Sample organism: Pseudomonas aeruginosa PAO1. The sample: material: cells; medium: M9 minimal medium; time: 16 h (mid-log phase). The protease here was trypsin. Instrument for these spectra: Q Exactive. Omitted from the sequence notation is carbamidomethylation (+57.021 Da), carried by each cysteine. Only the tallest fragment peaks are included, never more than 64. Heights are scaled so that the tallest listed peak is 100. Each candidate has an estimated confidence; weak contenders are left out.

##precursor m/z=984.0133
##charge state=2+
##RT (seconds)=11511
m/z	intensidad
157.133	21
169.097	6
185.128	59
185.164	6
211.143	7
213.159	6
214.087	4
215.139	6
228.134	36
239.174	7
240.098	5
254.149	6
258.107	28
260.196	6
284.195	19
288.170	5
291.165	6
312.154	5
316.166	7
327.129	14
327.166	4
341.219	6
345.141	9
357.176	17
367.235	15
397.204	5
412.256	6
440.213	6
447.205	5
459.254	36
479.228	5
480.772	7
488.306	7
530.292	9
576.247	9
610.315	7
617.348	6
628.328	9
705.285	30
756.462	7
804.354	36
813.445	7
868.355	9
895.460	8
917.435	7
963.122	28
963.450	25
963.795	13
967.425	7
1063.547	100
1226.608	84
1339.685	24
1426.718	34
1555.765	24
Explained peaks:
157.133: a2
169.097: internal PA
185.128: b2
185.164: internal LV-CO
213.159: internal LV
228.134: internal VQ
240.098: internal QE-H2O
258.107: internal QE
260.196: y2
284.195: b3
316.166: internal PAF
327.129: internal QES-H2O
341.219: internal LVQ
345.141: internal QES
357.176: internal VQE
412.256: b4
447.205: internal PAFM
479.228: internal YPAF
488.306: y4
576.247: internal PAFME
610.315: b6-H2O
617.348: y5
628.328: b6
705.285: internal PAFMEE
895.460: y7
1063.547: y9
1226.608: y10
1339.685: y11
1426.718: y12
1555.765: y13
Assignment: ALVQESIYPAFMEEVLK (high, 99%)
Mods: none
Elemental formula: C91H143N19O27S
Error: -0.1 ppm
Matched intensity: 69%
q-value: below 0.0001
Observed mass: 1966.012 Da
Likely also present: WVGPLADTSWVLLAPAGSK/2 at m/z 984.53, with y3 291.165, y5 459.254, y6 530.292, y8 756.462